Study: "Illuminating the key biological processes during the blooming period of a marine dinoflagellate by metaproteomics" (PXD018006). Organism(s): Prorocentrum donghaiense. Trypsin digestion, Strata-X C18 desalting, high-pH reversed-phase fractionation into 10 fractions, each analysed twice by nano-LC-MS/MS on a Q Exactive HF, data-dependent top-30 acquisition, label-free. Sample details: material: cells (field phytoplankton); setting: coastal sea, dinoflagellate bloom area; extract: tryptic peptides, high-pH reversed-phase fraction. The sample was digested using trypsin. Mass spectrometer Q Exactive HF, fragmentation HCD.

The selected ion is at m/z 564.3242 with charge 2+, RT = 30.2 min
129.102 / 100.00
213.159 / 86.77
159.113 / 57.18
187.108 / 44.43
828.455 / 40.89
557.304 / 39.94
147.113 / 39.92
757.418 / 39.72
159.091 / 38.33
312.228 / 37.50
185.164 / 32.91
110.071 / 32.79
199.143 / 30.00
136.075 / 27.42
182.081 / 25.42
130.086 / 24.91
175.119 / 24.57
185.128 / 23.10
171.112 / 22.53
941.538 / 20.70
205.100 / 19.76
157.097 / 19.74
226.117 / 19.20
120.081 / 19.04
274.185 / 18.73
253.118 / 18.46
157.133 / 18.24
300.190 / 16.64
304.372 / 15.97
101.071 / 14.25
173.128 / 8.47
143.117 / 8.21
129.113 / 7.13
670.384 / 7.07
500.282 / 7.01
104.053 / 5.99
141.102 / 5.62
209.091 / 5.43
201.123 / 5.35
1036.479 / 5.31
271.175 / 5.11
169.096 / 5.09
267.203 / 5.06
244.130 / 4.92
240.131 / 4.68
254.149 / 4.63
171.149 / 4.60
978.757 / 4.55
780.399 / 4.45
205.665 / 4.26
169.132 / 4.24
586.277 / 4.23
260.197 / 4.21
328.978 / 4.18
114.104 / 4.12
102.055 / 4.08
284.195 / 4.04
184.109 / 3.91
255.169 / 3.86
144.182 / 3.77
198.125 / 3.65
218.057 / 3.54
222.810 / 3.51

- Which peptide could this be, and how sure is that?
  SVIASLGPEVR
How sure: 99%

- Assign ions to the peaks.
  102.055 imm. E | 129.113 imm. R | 159.113 a2 | 169.096 b2-18 | 175.119 y1 | 187.108 b2 | 274.185 y2 | 284.195 int. VIA | 300.190 b3 | 500.282 y4 | 557.304 y5 | 670.384 y6 | 757.418 y7 | 828.455 y8 | 941.538 y9

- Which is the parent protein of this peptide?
  Uncharacterized protein (PCOR1329_LOCUS20268, A0ABN9RG85, Prorocentrum cordatum), residues 247 to 257.

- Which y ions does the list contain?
  y1, y2, y4, y5, y6, y7, y8 and y9.

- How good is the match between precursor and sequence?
  The error is -0.7 ppm relative to the theoretical m/z of 564.3246.

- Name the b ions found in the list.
  b2 and b3.